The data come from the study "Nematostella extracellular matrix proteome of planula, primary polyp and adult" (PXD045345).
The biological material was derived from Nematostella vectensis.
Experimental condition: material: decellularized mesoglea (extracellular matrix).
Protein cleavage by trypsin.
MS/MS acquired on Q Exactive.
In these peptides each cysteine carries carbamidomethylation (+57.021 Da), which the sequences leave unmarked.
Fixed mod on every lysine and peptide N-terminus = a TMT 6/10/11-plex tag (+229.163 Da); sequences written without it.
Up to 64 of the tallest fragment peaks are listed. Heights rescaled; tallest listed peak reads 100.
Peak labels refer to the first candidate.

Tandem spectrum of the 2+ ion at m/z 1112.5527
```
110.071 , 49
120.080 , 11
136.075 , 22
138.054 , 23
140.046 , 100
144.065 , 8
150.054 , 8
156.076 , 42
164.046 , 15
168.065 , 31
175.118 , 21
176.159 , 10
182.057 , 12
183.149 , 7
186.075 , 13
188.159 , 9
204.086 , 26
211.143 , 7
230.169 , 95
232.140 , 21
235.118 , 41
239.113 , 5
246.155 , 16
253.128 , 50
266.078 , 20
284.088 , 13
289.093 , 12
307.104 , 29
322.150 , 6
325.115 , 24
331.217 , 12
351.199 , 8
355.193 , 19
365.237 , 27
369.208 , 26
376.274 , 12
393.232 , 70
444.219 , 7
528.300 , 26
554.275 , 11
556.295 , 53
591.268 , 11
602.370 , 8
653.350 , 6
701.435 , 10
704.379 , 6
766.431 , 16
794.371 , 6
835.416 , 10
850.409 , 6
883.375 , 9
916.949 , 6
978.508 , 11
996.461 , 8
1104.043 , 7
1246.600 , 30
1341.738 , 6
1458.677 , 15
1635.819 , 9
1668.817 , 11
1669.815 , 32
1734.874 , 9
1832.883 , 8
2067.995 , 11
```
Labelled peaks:
ion	m/z
y1	175.12
y2	246.16
y5	591.27
y7	883.38
y8	996.46
y10	1246.60
y12	1458.68
y14	1668.82
b1	393.23
b2	556.30
b3	653.35
b4	766.43
b6	978.51
b9	1341.74
a1	365.24
a2	528.30
precursor-17(2+)	1104.04
imm(H)	110.07
imm(Y)	136.08
tag ion	230.17
Best hit: YYPLPDHLIYESEEAR (prob. 0.90)
Precursor mass error: -6.4 ppm
Bonds covered: 10 of 15
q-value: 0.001
Source protein: Laminin subunit beta-1 (NEMVEDRAFT_v1g187372, A7S9X8)
Residues: 530-545
Observed mass: 2223.091 Da
Peptide ends: one end was not made by the enzyme